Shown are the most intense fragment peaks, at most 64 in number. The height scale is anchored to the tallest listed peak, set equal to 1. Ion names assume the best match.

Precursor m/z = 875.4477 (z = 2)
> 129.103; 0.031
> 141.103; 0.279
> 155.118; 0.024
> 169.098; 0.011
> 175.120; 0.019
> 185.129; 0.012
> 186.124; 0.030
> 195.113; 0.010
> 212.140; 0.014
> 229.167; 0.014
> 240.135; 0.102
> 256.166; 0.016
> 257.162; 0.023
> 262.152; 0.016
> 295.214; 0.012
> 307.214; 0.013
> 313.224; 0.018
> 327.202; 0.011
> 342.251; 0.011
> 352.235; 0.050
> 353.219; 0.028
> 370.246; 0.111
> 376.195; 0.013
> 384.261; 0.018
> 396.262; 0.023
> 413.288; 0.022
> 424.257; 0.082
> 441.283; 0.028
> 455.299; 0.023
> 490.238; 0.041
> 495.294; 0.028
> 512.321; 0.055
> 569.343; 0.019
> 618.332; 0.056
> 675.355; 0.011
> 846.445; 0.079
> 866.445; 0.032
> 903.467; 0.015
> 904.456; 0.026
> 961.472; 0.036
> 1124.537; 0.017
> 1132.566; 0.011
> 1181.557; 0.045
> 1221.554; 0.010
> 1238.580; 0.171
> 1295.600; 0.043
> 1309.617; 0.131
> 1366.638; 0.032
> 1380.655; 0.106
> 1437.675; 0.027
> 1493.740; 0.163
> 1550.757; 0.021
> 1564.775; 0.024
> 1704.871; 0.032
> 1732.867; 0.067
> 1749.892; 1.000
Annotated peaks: 175.12 [y1 +R] | 262.15 [y2 +S] | 376.20 [y3 +N] | 490.24 [y4 +N] | 618.33 [y5 +K] | 846.45 [y7 +VE] | 961.47 [y8 +D] | 1124.54 [y9 +Y] | 1181.56 [y10 +G] | 1238.58 [y11 +G] | 1309.62 [y12 +A] | 1380.66 [y13 +A] | 1493.74 [y14 +L] | 1564.78 [y15 +A] | 186.12 [b1 +[Carbamidomethyl]-K] | 257.16 [b2 +A] | 370.25 [b3 +L] | 441.28 [b4 +A] | 512.32 [b5 +A] | 569.34 [b6 +G] | 904.46 [b9 +GYD] | 1132.57 [b11 +VE] | 1221.55 [y11-NH3] | 240.14 [b2-NH3] | 352.24 [b3-H2O] | 353.22 [b3-NH3] | 424.26 [b4-NH3] | 495.29 [b5-NH3] | 229.17 [a2] | 342.25 [a3] | 413.29 [a4] | 866.45 [parent-H2O²⁺] | 1749.89 [parent] | 185.13 [int(AL)] | 256.17 [int(ALA)] | 327.20 [int(ALAA)]
Proposed peptide: [Carbamidomethyl]-KALAAGGYDVEKNNSR - 60% / K[Carbamidomethyl]ALAAGGYDVEKNNSR - 25%

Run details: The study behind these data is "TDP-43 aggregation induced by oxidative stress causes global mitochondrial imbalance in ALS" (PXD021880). The sample analysed here came from Mus musculus. Digestion was done with trypsin. Mass spectrometer used: Q Exactive HF. Processing: isotope clusters collapsed and converted to charge 1; other peaks left as measured.